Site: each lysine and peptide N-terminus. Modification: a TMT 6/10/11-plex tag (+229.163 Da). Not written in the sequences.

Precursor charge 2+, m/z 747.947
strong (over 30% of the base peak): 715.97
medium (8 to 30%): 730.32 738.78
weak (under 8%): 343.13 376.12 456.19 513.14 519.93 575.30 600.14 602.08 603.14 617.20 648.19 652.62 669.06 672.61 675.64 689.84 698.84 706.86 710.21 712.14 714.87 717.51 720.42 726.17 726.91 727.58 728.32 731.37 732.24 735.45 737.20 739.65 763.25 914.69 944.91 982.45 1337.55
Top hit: ILM[+15.9949]EHIHK
Confidence: confident
Mods: oxidation on M3
Calculated monoisotopic mass: 1493.8794 Da
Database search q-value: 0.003
Species: Homo sapiens
Stretches of unproven order: M3-E4, H5-I6
Marked peaks: 343.13 [b1+], 376.12 [y1+], 456.19 [b2+], 513.14 [y2+], 575.30 [a3+], 732.24 [b4+], 738.78 [precursor-H2O++], 763.25 [y4+], 982.45 [b6+]

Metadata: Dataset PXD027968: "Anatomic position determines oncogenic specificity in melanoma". The biological source of the sample is Homo sapiens. Cell lysis, anti-V5 immunoprecipitation on Protein G beads, on-bead trypsin/LysC digestion, TMT11-plex labelling, high-pH reversed-phase fractionation into 4 fractions; EASY-nLC 1200 with Orbitrap Fusion Lumos, MS3 SPS. Sample conditions: strain: WM3918; material: melanoma cells; genotype: CRKL overexpression; extract: anti-V5 immunoprecipitation; multiplexed groups: V5-tagged CRKL bait (6 replicates) and untagged CRKL control (5 replicates). Digestion enzyme: trypsin. Instrument and fragmentation method: Orbitrap Fusion Lumos, CID. Fragment masses are of low resolution, good to about 0.5 m/z.